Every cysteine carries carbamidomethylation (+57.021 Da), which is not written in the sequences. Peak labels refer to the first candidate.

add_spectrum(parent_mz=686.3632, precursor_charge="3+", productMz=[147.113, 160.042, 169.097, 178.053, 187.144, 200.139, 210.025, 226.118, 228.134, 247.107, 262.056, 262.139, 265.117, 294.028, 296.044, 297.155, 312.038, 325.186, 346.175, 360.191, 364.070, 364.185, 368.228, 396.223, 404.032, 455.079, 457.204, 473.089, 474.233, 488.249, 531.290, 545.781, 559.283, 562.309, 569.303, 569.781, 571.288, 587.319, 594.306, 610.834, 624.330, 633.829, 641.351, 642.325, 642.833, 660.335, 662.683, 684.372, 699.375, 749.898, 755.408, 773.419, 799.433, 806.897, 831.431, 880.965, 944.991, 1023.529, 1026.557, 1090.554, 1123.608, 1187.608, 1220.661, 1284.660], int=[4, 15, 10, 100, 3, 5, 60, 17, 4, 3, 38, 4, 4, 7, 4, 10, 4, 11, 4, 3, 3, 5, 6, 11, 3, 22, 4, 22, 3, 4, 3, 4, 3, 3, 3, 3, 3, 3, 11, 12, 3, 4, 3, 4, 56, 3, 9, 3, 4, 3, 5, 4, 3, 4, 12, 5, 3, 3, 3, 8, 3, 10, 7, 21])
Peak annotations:
147.113	y1 +K
262.139	y2 +D
1090.554	y9
545.781	y9²⁺
1187.608	y10 +P
594.306	y10²⁺
1284.660	y11 +P
642.833	y11²⁺
699.375	y12²⁺ +I
749.898	y13²⁺ +T
831.431	y14²⁺ +Y
880.965	y15²⁺ +V
944.991	y16²⁺ +Q
662.683	y17³⁺ +P
169.097	b2 +AP
297.155	b3 +Q
396.223	b4 +V
559.283	b5 +Y
660.335	b6 +T
773.419	b7 +I
488.249	y8-H2O²⁺
1026.557	y9-CH4SO
1123.608	y10-CH4SO
562.309	y10-CH4SO²⁺
1220.661	y11-CH4SO
610.834	y11-CH4SO²⁺
633.829	y11-H2O²⁺
799.433	y14-CH4SO²⁺
642.325	b6-H2O
755.408	b7-H2O
368.228	a4
531.290	a5
325.186	internal-PQV
346.175	internal-VYT-H2O
364.185	internal-VYT
Peptide: APQVYTIPPPKEQM[Oxidation]AKDK
ID confidence: high
Modified residues: oxidation on M14
Formula: C92H149N23O28S
Monoisotopic mass: 2056.0663 Da
Explained intensity: 44%
Bond coverage: 11 of 17
From protein: Ig gamma-1 chain C region, membrane-bound form (Ighg1, P01869)
Residues: 222-239
Measured neutral mass: 2056.068 Da
Stretches of unproven order: P10-K16

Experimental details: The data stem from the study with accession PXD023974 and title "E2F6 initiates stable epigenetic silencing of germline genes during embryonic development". The sample comes from Mus musculus. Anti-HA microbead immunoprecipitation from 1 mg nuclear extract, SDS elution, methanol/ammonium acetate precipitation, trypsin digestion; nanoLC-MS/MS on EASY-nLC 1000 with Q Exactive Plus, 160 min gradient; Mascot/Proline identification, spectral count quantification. The mass spectrometer was Q Exactive Plus.